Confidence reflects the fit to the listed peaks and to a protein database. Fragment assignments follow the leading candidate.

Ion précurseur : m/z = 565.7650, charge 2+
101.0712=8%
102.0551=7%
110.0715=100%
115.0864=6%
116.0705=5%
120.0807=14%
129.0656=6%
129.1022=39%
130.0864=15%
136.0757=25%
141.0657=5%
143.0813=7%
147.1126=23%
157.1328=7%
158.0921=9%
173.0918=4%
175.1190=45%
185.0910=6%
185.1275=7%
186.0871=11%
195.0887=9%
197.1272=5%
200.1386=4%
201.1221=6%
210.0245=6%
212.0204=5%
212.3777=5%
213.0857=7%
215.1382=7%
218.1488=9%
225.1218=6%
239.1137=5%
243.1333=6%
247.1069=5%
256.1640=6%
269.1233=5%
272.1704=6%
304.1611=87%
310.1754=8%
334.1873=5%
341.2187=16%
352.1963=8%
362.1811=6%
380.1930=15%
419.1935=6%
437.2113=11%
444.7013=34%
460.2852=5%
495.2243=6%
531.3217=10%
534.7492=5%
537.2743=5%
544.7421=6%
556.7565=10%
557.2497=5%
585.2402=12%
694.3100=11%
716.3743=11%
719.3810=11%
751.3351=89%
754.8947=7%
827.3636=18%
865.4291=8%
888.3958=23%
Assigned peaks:
mz,ion
175.1190,y1+ +R
304.1611,y2+ +E
419.1935,y3+ +D
694.3100,y5+ +QF
751.3351,y6+ +G
888.3958,y7+ +H
444.7013,y7++
495.2243,y8++ +T
243.1333,b2+ +[Formyl]-IT
380.1930,b3+ +H
437.2113,b4+ +G
827.3636,b7+ +QFD
158.0921,y1-NH3+
225.1218,b2-H2O+
362.1811,b3-H2O+
215.1382,a2+
352.1963,a3+
556.7565,parent-H2O++
557.2497,parent-NH3++
186.0871,internal GQ
195.0887,internal HG
239.1137,internal TH
101.0712,imm. Q
102.0551,imm. E
110.0715,imm. H
120.0807,imm. F
Peptide: [Formyl]-ITHGQFDER
Probability correct: 0.85
Close rivals: none
Modified residues: formylation on the N-terminus
Theoretical neutral mass: 1129.5152 Da
Precursor error: +0.2 ppm
Intensity explained: 63%
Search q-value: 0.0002
Taxon: Mus musculus
Residues whose order the peaks leave open: Q5-F6

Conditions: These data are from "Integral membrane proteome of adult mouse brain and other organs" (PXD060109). The biological material was derived from Mus musculus. Experimental condition: genotype: wild type; material: skeletal muscle; extract: integral membrane fraction (carbonate-extracted); time: adult. The digesting enzyme was trypsin.